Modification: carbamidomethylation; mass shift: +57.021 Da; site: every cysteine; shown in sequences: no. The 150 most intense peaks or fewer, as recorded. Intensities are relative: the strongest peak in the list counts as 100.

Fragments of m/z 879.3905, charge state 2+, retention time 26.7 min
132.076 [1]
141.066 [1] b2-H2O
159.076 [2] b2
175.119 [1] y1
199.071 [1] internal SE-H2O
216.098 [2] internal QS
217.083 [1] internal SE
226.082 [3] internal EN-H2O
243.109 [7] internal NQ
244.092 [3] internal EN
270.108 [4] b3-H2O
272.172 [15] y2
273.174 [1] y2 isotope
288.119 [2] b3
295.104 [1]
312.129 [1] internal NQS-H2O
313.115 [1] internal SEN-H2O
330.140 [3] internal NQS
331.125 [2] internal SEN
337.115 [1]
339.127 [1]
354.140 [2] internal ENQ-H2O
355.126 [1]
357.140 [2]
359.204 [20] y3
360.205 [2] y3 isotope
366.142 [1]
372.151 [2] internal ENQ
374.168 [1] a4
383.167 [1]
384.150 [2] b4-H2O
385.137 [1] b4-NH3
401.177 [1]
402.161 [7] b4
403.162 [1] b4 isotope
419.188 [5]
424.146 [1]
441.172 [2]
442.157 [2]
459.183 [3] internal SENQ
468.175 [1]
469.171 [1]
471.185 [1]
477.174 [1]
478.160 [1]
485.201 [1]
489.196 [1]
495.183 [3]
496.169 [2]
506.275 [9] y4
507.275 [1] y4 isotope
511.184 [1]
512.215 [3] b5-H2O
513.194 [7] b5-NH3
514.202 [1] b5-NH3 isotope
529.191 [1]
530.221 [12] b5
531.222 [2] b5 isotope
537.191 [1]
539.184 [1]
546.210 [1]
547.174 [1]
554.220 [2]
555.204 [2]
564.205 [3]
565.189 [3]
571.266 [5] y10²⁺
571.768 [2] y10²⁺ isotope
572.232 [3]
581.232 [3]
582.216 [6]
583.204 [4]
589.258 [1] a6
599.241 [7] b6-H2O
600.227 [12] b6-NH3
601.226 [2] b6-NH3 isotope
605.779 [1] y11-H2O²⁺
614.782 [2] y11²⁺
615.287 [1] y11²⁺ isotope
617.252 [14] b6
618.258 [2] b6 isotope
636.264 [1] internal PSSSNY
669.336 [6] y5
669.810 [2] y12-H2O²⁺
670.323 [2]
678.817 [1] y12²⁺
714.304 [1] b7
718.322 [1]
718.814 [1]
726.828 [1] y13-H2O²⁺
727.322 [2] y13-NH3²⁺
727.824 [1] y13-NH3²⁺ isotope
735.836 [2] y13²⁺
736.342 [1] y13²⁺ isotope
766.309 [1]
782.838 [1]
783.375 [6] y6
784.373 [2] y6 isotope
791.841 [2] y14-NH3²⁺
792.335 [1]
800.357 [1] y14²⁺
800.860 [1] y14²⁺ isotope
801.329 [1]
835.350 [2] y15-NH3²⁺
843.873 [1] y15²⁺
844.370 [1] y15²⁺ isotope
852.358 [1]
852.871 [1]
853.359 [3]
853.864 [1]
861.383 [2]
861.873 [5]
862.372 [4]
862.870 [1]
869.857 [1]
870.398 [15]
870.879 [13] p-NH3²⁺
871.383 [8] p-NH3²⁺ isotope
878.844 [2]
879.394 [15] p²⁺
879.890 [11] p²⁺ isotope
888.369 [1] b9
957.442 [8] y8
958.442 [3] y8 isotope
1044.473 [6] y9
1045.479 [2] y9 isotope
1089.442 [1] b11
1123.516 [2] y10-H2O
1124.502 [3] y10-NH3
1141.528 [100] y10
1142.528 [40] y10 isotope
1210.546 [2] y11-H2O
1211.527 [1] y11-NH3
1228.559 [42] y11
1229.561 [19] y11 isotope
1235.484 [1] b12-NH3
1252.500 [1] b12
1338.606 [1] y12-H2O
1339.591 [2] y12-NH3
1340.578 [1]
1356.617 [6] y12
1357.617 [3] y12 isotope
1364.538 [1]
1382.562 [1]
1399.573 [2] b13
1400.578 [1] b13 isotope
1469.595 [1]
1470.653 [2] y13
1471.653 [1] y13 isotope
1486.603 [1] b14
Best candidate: ASENQSPSSSNYFSPR
Certainty: 99%
Other candidates: none found
PTMs: none
Elemental formula: C73H108N22O29
Calculated monoisotopic mass: 1756.7653 Da
Error: +0.7 ppm
Backbone bonds with an ion: 15 of 15
Neutral mass: 1756.766 Da

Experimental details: Note that fragmentation was by HCD. The sample consists of synthetic peptides.